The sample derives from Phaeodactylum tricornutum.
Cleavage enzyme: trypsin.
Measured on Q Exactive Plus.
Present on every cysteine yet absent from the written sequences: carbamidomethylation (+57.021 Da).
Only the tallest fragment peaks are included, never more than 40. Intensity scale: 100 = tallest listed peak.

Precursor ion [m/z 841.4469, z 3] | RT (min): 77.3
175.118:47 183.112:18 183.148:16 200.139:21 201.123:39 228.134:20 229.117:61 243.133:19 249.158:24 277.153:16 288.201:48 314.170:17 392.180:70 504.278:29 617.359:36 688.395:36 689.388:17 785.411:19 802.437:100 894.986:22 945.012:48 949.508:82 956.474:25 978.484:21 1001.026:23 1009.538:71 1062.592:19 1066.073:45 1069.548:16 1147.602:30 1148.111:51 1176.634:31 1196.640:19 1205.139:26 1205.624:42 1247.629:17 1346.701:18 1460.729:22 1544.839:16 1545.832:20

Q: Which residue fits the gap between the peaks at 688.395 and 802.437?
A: Observed difference: 114.042. Matching residue: asparagine (N). Residue mass: 114.043.

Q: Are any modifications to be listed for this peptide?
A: Modifications to report: none.

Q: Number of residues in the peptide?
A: The peptide is 22 residues long.

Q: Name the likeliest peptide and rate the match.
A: IDYLETSRPTAVNLFNALSELR, 0.99

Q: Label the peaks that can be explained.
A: 175.118 = y1, 288.201 = y2, 504.278 = y4, 617.359 = y5, 688.395 = y6, 802.437 = y7, 949.508 = y8, 1062.592 = y9, 1176.634 = y10, 1544.839 = y14, 945.012 = y17^2, 1009.538 = y18^2, 1066.073 = y19^2, 1147.602 = y20^2, 229.117 = b2, 392.180 = b3, 978.484 = b8, 1247.629 = b11, 1346.701 = b12, 1460.729 = b13, 785.411 = y7-NH3, 1001.026 = b18-H2O^2, 201.123 = a2, 200.139 = NL-CO internal, 228.134 = NL internal, 243.133 = LE internal, 249.158 = YL-CO internal, 277.153 = YL internal, 1148.111 = y20^2 M+1, 1545.832 = y14 M+1

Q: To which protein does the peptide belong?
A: Methylthioribose-1-phosphate isomerase (PHATRDRAFT_23811, B7GD47), residues 103 to 124.

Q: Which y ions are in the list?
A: y1, y2, y4, y5, y6, y7, y8, y9, y10, y14, y17, y18, y19 and y20.